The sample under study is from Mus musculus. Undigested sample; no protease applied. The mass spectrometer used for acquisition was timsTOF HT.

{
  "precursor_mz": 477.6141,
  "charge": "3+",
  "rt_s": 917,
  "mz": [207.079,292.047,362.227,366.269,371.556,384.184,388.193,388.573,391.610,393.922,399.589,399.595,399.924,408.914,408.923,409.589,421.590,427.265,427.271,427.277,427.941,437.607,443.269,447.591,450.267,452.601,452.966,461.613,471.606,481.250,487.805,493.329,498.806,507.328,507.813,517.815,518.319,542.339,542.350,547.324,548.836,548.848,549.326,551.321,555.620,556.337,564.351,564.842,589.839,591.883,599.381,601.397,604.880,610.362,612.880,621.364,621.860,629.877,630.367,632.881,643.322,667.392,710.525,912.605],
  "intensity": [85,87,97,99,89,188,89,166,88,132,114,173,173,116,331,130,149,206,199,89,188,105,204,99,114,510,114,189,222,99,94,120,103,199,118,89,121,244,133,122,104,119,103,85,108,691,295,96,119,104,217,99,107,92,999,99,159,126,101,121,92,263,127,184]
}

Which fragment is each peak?
b11++ 612.880, b10++ 556.337, y12++ 667.392, precursor-H2O+++ 471.606, b4+ 384.184, b10-H2O++ 547.324, b8++ 450.267, b6+ 643.322, y11++ 610.362, y2+ 207.079, y10-NH3++ 551.321

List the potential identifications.
PNTAMKKKVLLMG
Conf.: 99%
Other candidates: n/a

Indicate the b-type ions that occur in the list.
b4, b6, b8, b10 and b11.

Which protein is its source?
Ras-related GTP-binding protein A (Rraga, Q80X95), residues 2 to 14.

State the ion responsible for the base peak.
The ion at m/z 612.880 is b11++, corresponding to the first 11 residues (PNTAMKKKVLL), charge 2+.

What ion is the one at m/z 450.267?
m/z 450.267, ion b8++, the first 8 residues (PNTAMKKK), charge 2+.